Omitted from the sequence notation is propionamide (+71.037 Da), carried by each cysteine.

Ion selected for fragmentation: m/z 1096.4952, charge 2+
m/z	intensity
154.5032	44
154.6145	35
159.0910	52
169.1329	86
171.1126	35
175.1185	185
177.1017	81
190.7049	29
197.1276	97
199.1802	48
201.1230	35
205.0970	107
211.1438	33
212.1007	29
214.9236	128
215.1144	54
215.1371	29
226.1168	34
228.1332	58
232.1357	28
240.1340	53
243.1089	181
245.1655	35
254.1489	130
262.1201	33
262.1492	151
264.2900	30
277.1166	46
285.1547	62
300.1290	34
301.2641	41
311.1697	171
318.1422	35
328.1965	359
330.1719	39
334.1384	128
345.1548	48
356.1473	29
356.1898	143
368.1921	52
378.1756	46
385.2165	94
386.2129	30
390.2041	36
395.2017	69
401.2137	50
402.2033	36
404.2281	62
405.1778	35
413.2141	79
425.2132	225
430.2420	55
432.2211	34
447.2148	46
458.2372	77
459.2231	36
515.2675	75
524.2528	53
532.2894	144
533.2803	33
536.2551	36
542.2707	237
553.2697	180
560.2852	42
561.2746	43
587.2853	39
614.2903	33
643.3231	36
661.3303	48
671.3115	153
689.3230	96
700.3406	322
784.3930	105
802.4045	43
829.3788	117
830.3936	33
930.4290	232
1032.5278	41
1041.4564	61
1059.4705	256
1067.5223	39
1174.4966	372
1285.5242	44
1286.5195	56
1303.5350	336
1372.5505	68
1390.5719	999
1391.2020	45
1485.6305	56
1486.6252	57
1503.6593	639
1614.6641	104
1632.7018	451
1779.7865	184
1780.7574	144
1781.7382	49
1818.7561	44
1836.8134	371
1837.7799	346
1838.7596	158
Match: GAGGLGFELSEDETEFQYSR (99%)
Monoisotopic mass: 2190.9706 Da
Matched intensity: 72%
Bonds covered: 16 of 19
Residues the ladder does not order: G1-G4
Interpreted peaks: 171.11: internal GL, 175.12: y1, 177.10: internal GF-CO, 201.12: internal LS, 205.10: internal GF, 215.11: a4, 228.13: internal GGL, 243.11: b4, 262.15: y2, 277.12: internal FE, 285.15: internal GGLG, 328.20: a5, 334.14: internal GFE, 356.19: b5, 385.22: a6, 390.20: internal FEL, 395.20: b6-H2O, 405.18: internal EFQ, 413.21: b6, 425.21: y3, 532.29: a7, 542.27: b7-H2O, 553.27: y4, 560.29: b7, 661.33: a8, 671.31: b8-H2O, 689.32: b8, 700.34: y5, 784.39: b9-H2O, 802.40: b9, 829.38: y6, 930.43: y7, 1041.46: y8-H2O, 1059.47: y8, 1174.50: y9, 1285.52: y10-H2O, 1286.52: y10-NH3, 1303.54: y10, 1372.55: y11-H2O, 1390.57: y11, 1485.63: y12-H2O, 1486.63: y12-NH3, 1503.66: y12, 1614.66: y13-H2O, 1632.70: y13, 1779.79: y14, 1818.76: y15-H2O, 1836.81: y15

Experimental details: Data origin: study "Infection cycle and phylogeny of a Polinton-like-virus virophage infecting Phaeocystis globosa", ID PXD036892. Recorded for this sample: method: Q Exactive HF. Proteins were subjected to digestion with trypsin. Peptide fragmentation: HCD.